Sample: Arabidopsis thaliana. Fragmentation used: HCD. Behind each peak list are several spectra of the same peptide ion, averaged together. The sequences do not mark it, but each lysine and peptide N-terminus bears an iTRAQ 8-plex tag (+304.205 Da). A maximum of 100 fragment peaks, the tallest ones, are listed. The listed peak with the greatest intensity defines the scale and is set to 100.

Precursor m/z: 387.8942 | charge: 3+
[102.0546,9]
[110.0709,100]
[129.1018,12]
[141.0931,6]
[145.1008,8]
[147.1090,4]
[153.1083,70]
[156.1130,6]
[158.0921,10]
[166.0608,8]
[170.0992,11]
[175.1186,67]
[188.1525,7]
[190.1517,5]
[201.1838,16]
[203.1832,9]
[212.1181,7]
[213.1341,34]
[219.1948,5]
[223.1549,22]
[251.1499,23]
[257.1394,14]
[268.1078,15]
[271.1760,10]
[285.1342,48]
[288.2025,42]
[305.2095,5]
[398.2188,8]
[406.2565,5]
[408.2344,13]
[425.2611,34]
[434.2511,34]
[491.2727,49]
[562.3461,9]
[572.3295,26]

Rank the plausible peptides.
EGVFHLR
Posterior probability: 99%
Other contenders: none

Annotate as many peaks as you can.
110.0709 is immonium H, 175.1186 is y1, 491.2727 is b2, 285.1342 is internal FH, 288.2025 is y2, 434.2511 is b1, 425.2611 is y3, 213.1341 is y3++, 572.3295 is y4, 251.1499 is internal HL, 223.1549 is internal HL-CO, 257.1394 is internal FH-CO, 408.2344 is y3-NH3, 158.0921 is y1-NH3, 271.1760 is y2-NH3, 562.3461 is a3, 102.0546 is immonium E, 398.2188 is internal FHL, 305.2095 is whole tag, 406.2565 is a1

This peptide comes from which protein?
Glutamate--glyoxylate aminotransferase 1 (GGAT1, Q9LR30), residues 438 to 444 (other genes whose proteins hold it: 1).

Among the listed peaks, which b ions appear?
b1 and b2.

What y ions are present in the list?
y1, y2, y3 and y4.